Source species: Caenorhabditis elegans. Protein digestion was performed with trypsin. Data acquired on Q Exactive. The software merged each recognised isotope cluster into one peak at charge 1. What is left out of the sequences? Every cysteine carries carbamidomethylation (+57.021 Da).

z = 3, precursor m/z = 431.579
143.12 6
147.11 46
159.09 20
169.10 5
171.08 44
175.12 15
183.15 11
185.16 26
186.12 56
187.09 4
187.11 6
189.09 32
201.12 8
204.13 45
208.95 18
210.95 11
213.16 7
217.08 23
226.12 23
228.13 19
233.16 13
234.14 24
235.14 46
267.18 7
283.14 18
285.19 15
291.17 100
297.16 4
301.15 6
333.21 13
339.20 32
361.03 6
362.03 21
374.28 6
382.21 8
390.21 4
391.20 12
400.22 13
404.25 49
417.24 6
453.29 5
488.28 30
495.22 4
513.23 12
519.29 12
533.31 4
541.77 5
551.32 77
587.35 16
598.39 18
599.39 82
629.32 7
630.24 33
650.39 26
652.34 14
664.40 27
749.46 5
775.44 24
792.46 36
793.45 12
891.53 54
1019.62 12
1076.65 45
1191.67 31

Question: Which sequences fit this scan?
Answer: TDGKVQIFLSGK 99%

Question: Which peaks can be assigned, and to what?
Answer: 147.11 y1, 186.12 y2-18, 187.11 y2-17, 189.09 a2, 201.12 LS internal, 204.13 y2, 217.08 b2, 228.13 VQ internal, 285.19 GKV internal, 291.17 y3, 301.15 DGK internal, 400.22 DGKV internal, 404.25 y4, 533.31 y5-18, 551.32 y5, 629.32 b6, 664.40 y6, 775.44 y7-17, 792.46 y7, 891.53 y8, 1019.62 y9, 1076.65 y10, 1191.67 y11

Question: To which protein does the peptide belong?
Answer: Large ribosomal subunit protein eL24 (rpl-24, O01868), residues 24 to 35.

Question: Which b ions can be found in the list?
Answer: b2 and b6.

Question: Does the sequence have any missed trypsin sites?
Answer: Cleavage did not occur after K4; the total is 1.

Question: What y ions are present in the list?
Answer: y1, y2, y3, y4, y5, y6, y7, y8, y9, y10 and y11.